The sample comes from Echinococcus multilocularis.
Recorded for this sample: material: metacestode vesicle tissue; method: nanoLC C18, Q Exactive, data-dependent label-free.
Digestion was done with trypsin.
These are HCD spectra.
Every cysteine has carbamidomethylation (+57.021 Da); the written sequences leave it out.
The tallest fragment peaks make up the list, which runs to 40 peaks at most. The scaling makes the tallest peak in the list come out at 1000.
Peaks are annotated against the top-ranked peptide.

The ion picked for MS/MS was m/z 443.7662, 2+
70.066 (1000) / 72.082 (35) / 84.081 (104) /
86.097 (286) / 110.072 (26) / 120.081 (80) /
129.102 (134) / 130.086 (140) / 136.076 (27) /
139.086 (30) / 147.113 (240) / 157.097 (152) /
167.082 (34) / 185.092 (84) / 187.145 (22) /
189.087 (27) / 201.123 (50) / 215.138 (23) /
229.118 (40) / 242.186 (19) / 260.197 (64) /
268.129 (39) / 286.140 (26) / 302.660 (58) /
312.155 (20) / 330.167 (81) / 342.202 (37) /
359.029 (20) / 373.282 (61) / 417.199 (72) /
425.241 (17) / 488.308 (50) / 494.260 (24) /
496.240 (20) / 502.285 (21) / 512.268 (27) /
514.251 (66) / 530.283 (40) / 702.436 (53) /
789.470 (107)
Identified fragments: {"y1+ +K": 147.113, "y2+ +L": 260.197, "y3+ +L": 373.282, "y4+ +D": 488.308, "y6+ +TL": 702.436, "y7+ +S": 789.470, "b2+ +PS": 185.092, "b3+ +T": 286.140, "b5+ +LD": 514.251, "y1-H2O+": 129.102, "y1-NH3+": 130.086, "y2-H2O+": 242.186, "b2-H2O+": 167.082, "b3-H2O+": 268.129, "b5-H2O+": 496.240, "a2+": 157.097, "int(TL-CO)": 187.145, "int(ST)": 189.087, "int(LD-CO)": 201.123, "int(TL)": 215.138, "int(LD)": 229.118, "int(TLD-H2O)": 312.155, "int(TLD)": 330.167, "int(LDL)": 342.202, "int(STLD)": 417.199, "imm P": 70.066, "imm K-NH3": 84.081, "imm L/I": 86.097}
Sequence: PSTLDLLK
Probability: 99%
Monoisotopic mass: 885.5171 Da
Cleavages seen: 7 of 7